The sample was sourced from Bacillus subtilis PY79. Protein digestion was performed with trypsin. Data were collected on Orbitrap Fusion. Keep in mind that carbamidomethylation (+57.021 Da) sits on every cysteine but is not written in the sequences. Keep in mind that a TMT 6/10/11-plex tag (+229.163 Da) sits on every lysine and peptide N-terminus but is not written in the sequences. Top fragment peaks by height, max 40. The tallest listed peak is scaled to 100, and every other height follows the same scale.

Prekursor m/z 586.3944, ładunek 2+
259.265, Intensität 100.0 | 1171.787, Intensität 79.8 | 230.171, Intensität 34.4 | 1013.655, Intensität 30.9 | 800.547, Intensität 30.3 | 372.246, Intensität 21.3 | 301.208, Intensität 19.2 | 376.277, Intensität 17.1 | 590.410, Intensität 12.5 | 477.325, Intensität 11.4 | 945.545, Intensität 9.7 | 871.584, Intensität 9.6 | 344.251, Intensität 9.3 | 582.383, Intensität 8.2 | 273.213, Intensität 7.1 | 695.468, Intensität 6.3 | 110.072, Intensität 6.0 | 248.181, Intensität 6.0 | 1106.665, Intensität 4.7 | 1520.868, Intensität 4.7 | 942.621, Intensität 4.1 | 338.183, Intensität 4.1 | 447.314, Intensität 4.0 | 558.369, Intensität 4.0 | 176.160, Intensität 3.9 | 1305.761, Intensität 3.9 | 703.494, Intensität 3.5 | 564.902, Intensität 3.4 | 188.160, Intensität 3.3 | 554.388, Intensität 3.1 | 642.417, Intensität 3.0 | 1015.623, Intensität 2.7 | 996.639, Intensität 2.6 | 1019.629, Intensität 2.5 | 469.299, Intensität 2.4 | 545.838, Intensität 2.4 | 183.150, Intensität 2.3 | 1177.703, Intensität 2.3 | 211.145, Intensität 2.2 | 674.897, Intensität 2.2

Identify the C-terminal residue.
Lysine (K)

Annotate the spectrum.
230.171 intact tag, 273.213 a1+, 301.208 b1+, 344.251 a2+, 372.246 b2+, 376.277 y1+, 469.299 b3+, 477.325 y2+, 554.388 a4+, 582.383 b4+, 590.410 y3+, 695.468 b5+, 703.494 y4+, 800.547 y5+, 871.584 y6+, 1171.787 prec+

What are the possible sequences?
AAPILTK [99%]

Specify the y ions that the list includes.
y1, y2, y3, y4, y5 and y6.

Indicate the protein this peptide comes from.
6-phosphogluconate dehydrogenase, NAD(+)-dependent, decarboxylating (gntZ, P12013), residues 151 to 157.

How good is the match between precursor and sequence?
That is an error of 0.0 ppm, since the calculated m/z is 586.3944.

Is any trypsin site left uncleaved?
None were missed.